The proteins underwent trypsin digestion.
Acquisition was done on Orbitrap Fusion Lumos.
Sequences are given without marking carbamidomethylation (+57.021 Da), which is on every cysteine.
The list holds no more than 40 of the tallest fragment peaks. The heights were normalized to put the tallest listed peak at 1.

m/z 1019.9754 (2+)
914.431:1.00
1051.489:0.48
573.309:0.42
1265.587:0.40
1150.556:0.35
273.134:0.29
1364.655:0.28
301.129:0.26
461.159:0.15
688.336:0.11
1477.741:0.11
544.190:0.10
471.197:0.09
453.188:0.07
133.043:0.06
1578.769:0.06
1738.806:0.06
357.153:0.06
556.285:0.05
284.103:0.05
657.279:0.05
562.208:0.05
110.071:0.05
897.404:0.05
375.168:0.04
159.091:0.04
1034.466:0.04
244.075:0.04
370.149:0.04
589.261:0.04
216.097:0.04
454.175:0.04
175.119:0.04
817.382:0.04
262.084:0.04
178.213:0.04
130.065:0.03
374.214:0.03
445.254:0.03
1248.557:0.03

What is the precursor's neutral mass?
2037.936 Da, which is the difference m/z − 1.00728 multiplied by 2.

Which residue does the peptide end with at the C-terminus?
Arginine (R)

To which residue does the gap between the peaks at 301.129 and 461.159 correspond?
The peaks are 160.030 apart, matching cysteine (C) with carbamidomethylation with residue mass 160.031.

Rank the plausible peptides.
NWCTLVDVHPEDQAAAGR, almost certain

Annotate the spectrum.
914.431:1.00 [y(9)]
1051.489:0.48 [y(10)]
573.309:0.42 [y(6)]
1265.587:0.40 [y(12)]
1150.556:0.35 [y(11)]
273.134:0.29 [a(2)]
1364.655:0.28 [y(13)]
301.129:0.26 [b(2)]
461.159:0.15 [b(3)]
688.336:0.11 [y(7)]
1477.741:0.11 [y(14)]
544.190:0.10 [unassigned]
471.197:0.09 [unassigned]
453.188:0.07 [unassigned]
133.043:0.06 [imm(C(cam))]
1578.769:0.06 [unassigned]
1738.806:0.06 [y(16)]
357.153:0.06 [unassigned]
556.285:0.05 [y(6)-NH3]
284.103:0.05 [b(2)-NH3]
657.279:0.05 [b(5)-H2O]
562.208:0.05 [b(4)]
110.071:0.05 [imm(H)]
897.404:0.05 [y(9)-NH3]
375.168:0.04 [internal CTL]
159.091:0.04 [imm(W)]
1034.466:0.04 [y(10)-NH3]
244.075:0.04 [internal CT-H2O]
370.149:0.04 [unassigned]
589.261:0.04 [unassigned]
216.097:0.04 [unassigned]
454.175:0.04 [unassigned]
175.119:0.04 [y(1)]
817.382:0.04 [y(8)]
262.084:0.04 [internal CT]
178.213:0.04 [unassigned]
130.065:0.03 [unassigned]
374.214:0.03 [y(4)]
445.254:0.03 [y(5)]
1248.557:0.03 [y(12)-NH3]